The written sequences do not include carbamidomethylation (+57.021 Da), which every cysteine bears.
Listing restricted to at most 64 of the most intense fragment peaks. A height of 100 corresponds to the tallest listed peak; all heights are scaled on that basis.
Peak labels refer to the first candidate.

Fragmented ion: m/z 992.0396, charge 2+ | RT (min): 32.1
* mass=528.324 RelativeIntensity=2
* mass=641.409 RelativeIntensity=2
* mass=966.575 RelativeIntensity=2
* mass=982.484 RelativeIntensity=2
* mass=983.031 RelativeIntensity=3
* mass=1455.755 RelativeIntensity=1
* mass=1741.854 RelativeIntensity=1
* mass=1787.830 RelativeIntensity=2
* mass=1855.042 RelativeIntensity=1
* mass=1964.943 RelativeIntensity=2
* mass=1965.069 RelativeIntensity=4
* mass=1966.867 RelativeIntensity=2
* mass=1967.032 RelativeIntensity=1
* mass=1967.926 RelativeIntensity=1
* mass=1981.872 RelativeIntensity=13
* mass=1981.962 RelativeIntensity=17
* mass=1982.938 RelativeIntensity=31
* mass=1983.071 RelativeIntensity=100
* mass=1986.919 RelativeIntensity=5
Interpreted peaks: 528.324 is y4, 641.409 is y5, 966.575 is y8, 1455.755 is b13, 983.031 is precursor-H2O(2+), 1983.071 is precursor
Candidate sequences:
1. EGKFNNEVVPVEIPQRK: tentative, 60%

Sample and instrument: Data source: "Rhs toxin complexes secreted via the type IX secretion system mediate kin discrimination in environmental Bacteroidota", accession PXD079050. In terms of species, the sample is from Chryseobacterium nematophagum. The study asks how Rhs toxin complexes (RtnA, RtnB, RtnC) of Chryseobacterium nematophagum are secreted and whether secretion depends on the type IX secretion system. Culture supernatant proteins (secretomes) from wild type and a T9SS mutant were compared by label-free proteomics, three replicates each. Experimental condition: material: culture supernatant (secreted proteins); time: overnight culture; extract: TCA precipitation. Protease for the digest: trypsin. Spectra from timsTOF HT.